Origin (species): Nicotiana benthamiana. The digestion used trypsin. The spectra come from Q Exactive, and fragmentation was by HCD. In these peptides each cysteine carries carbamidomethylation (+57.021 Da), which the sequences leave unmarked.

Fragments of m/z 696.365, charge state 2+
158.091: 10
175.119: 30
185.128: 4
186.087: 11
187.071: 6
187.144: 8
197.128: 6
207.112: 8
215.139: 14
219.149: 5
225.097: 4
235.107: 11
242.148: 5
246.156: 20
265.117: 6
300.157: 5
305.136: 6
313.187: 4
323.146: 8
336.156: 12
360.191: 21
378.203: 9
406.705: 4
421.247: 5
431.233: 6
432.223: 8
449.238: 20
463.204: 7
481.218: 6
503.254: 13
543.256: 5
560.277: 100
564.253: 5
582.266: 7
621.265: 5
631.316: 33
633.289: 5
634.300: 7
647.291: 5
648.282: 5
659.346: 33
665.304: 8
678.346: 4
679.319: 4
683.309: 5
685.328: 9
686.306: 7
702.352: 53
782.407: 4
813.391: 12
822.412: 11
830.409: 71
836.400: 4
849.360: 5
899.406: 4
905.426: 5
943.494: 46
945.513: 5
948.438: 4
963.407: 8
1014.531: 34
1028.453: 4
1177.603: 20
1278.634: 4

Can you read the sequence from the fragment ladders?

Since the precursor at m/z 696.365 has charge 2+, its neutral mass is 1390.715 Da.

For the y series, read from the C-terminus and start from water plus a proton (19.018):
y1 175.119: +156.101 = R
y3 432.223: +257.104 = a gap (could be A + W, or E + Q, in either order)
y4 560.277: +128.054 = Q
y5 631.316: +71.039 = A
y6 702.352: +71.036 = A
y7 830.409: +128.057 = Q
y8 943.494: +113.085 = L/I
y9 1014.531: +71.037 = A
y10 1177.603: +163.072 = Y
y11 1278.634: +101.031 = T
Intact peptide (MH+) less the final y ion: 113.09 = L/I

b series | from N-terminus | start H+ (1.007):
b2 215.139: +214.132 = a gap (could be L/I + T, in either order)
b3 378.203: +163.064 = Y
b4 449.238: +71.035 = A

Combined: LTYALQAAQ<gap 257.104>R. These steps give only the mass of each gap. L stands for leucine or isoleucine, which have the same mass.

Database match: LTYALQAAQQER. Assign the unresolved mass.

- QE: calculated 257.101, observed 257.104
Peptide mass: 1390.720 Da (calculated).

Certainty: confident, 99%
Peaks accounted for:
| m/z | ion |
|---|---|
| 158.091 | y1-NH3 |
| 175.119 | y1 |
| 185.128 | int. AL |
| 187.144 | a2 |
| 197.128 | b2-H2O |
| 207.112 | int. YA-CO |
| 215.139 | b2 |
| 235.107 | int. YA |
| 242.148 | int. LQ |
| 265.117 | int. TY |
| 313.187 | int. ALQ |
| 336.156 | int. TYA |
| 360.191 | b3-H2O |
| 378.203 | b3 |
| 406.705 | y7-H2O++ |
| 421.247 | a4 |
| 431.233 | b4-H2O |
| 432.223 | y3 |
| 449.238 | b4 |
| 543.256 | y4-NH3 |
| 560.277 | y4 |
| 631.316 | y5 |
| 685.328 | y6-NH3 |
| 702.352 | y6 |
| 813.391 | y7-NH3 |
| 830.409 | y7 |
| 943.494 | y8 |
| 1014.531 | y9 |
| 1177.603 | y10 |
| 1278.634 | y11 |